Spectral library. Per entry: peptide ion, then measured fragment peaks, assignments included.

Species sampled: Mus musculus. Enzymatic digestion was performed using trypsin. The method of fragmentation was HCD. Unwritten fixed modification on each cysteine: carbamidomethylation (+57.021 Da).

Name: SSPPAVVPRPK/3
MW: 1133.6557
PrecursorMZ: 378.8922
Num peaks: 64
101.071 115
102.055 408
110.072 155
112.087 42 imm R-NH3
114.055 40
120.081 149
126.055 83
129.066 290
129.102 402 y1-H2O
130.086 183 y1-NH3
131.082 160
136.076 86
141.102 362 int PA-CO
143.118 82 int AV-CO
147.076 583 a2
147.113 231 y1
153.133 51
157.097 71
157.134 42
159.077 56
167.118 45 int PP-CO
169.097 582 int PA
171.076 69
171.113 68 int AV
175.071 267 b2
195.113 102 int PP
197.129 43 int VP
199.180 69
212.139 47
237.135 48
244.165 106 y2
248.160 43
249.163 80 y4++
254.161 314 int PR
266.150 161 int PPA
268.165 350 int PAV
288.520 70 y8+++
320.871 57 y9+++
337.223 125
339.239 51
357.223 61
365.218 318 int PPAV
367.233 65 int PAVV
368.228 60
369.224 187
404.192 46
416.755 44
423.262 46
432.276 188 y8++
458.782 146
480.292 135 y4-NH3
480.802 122 y9++
497.319 999 y4
515.366 60
567.361 56
581.337 56
596.387 324 y5
638.398 60
643.424 67
669.403 50
695.456 396 y6
735.450 77
766.493 406 y7
863.545 334 y8
Estimated probability: 99%

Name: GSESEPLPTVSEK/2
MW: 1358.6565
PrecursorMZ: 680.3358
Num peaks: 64
101.071 46
102.055 397 imm E
110.072 62
117.066 111 a2
119.082 277
120.081 45
127.050 177 b2-H2O
129.102 191 y1-H2O
130.050 76
130.086 110 y1-NH3
145.061 185 b2
147.113 184 y1
171.076 79
171.113 49 int PT-CO
181.061 62
181.097 120 int PT-H2O
183.149 147 int PL-CO
189.087 89 int SE-CO
199.071 355 int SE-H2O
199.108 101 int PT
200.139 120
211.072 52
211.144 118 int PL
217.082 252 int SE
226.119 42
228.098 58
234.091 43
239.066 53
243.108 58
256.093 305 b3-H2O
258.145 55 y2-H2O
261.155 111
262.086 100
270.181 45
274.103 76 b3
280.165 173 int PTV-H2O
286.103 62 int SES-H2O
298.103 46
298.176 91 int PTV
304.114 41 int SES
308.087 84
325.114 83
328.113 50
340.113 46
343.125 123 b4-H2O
363.187 286 y3
367.197 54
385.208 77 int PTVS
391.234 61
409.245 43 int PLPT
454.157 68
462.255 151 y4
472.168 91 b5-H2O
480.318 42
490.302 110
496.240 63
508.316 46 int PLPTV
514.251 76 int PTVSE
642.346 144 y6-H2O
660.356 999 y6
773.438 84 y7
852.482 49 y8-H2O
870.493 767 y8
981.529 45 y9-H2O
Estimated probability: 99%

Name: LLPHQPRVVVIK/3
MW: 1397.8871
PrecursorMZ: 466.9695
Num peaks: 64
101.071 54 imm Q
104.053 44
110.072 346 imm H
115.087 49
120.081 308
129.102 744 y1-H2O
130.086 561 y1-NH3
136.076 113
143.118 92
147.113 714 y1
155.093 77
162.103 54
166.061 252
185.165 52
199.180 986 a2
201.123 42
207.124 140
227.175 108 b2
234.123 121
235.119 999
248.160 106
249.098 68
258.144 53
260.197 169 y2
266.125 130
308.670 46
344.205 52
358.203 85
359.229 73 y9+++
363.177 142 int PHQ
391.580 127 y10+++
393.740 102
405.781 57 y7++
407.737 308
443.273 60 b4-H2O
457.271 282
458.297 125
460.805 50
465.289 53
469.809 81 y8++
486.266 62
500.246 43
523.370 44
538.340 260 y9++
551.367 101 int PRVVV
573.325 50
586.866 219 y10++
664.452 97 int PRVVVI
679.425 111
682.460 77
786.472 73
788.485 41
792.502 62
793.520 47
810.557 366 y7
814.469 175
816.483 107
885.542 229
913.536 376
920.601 58
921.594 65 y8-NH3
938.614 295 y8
998.625 161
1026.620 112
Estimated probability: 99%

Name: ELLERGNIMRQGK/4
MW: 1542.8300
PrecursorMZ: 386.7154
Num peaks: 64
102.055 143 a1
104.053 188 imm M
110.072 94
112.087 96 imm R-NH3
113.071 64
115.087 86
120.081 89
129.066 161
129.102 544 y1-H2O
130.086 360 y1-NH3
136.076 62
141.066 128
143.118 80
147.113 245 y1
157.108 61
186.124 60 y2-H2O
197.128 999
199.180 59
204.134 71 y2
215.139 302 a2
225.123 80 b2-H2O
243.134 64 b2
251.113 50
268.141 51
269.124 95
271.122 77
286.151 61
288.148 65
315.165 55 y3-NH3
328.173 70 int RGN
328.197 66
330.689 90
343.172 58 int ERG
353.866 114 y9+++
360.198 75
390.877 56
391.209 83
396.880 331 y10+++
428.898 50
429.220 121
434.575 247 y11+++
439.203 71
452.245 60 y8++
457.215 257 int ERGN
466.248 104
470.283 72 y4-H2O
471.266 130 y4-NH3
485.765 59
488.293 194 y4
491.240 94
521.760 96
530.768 191
542.305 131
570.299 326
578.302 53
585.811 50 y10-H2O++
586.302 104 y10-NH3++
587.310 214
594.817 155 y10++
601.324 67
602.307 159 y5-NH3
619.334 289 y5
655.389 67
683.382 81
Estimated probability: 99%

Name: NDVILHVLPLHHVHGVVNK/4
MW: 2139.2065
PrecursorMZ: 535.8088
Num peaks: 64
102.055 55
104.053 28
110.072 279 imm H
120.081 148
129.103 242 y1-H2O
130.087 104 y1-NH3
136.076 186
143.118 188
147.113 113 y1
149.045 57
157.134 41
166.061 40
167.056 236
171.113 32
183.150 21
184.072 20
185.129 23
185.165 30
193.098 55
201.124 27
202.082 25 a2
209.092 20
209.140 37
221.085 19
223.064 43
225.044 30
226.119 50
227.103 25
230.077 49 b2
233.165 30
234.124 24
235.119 43
237.135 41
239.095 110
244.129 27 y2-NH3
251.151 72
258.145 22
261.156 66 y2
267.097 26
281.051 81
299.062 999
332.208 22
344.977 107
347.193 20
350.219 37
359.029 135
360.224 29 y3
362.204 21
364.235 26
415.037 248
463.304 25
503.108 36
513.785 27 y9++
529.307 22 y14+++
529.642 24 y14+++ 13C
557.639 19
618.852 42 y11++
653.372 38 y6
656.353 19
671.863 29
675.391 25 y12++
706.880 44
802.458 21
889.500 19 y8
Estimated probability: 99%